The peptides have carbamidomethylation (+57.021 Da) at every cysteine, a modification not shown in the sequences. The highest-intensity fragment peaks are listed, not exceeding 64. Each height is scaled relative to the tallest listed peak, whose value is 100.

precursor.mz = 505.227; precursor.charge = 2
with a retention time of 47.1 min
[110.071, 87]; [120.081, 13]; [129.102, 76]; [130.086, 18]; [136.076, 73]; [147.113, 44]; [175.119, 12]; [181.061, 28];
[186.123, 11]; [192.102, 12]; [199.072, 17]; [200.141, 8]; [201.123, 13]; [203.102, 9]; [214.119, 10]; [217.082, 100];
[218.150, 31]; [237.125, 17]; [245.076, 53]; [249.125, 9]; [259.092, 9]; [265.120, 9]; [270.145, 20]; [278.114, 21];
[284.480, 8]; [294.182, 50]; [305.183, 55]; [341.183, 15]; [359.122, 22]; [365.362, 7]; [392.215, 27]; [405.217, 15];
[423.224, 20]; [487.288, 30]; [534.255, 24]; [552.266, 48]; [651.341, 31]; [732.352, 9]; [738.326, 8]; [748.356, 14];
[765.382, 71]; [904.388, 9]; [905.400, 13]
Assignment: DENVEEFK (0.99)
Mods: none
Monoisotopic mass: 1008.4400 Da
Intensity explained: 54%
Protein match: Secretory-abundant heat soluble protein 2 (SAHS2, J7MAN2)
Species: Ramazzottius varieornatus
Neutral mass: 1008.439 Da
Order not fixed by the main ion series: D1-E2
Fragment annotation: 147.113 y(1), 294.182 y(2), 423.224 y(3), 552.266 y(4), 651.341 y(5), 765.382 y(6), 245.076 b(2), 359.122 b(3), 129.102 y(1)-H2O, 130.086 y(1)-NH3, 405.217 y(3)-H2O, 534.255 y(4)-H2O, 748.356 y(6)-NH3, 217.082 a(2), 186.123 internal NV-CO, 214.119 internal NV, 259.092 internal EE, 120.081 imm. F

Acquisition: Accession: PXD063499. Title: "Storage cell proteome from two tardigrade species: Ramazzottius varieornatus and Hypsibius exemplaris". Species in the dataset: Ramazzottius varieornatus and Hypsibius exemplaris. Sample details: material: storage cells; treatment: starved 48 h. Proteins were cut into peptides with trypsin. Which instrument and fragmentation? Orbitrap Exploris 480 and HCD.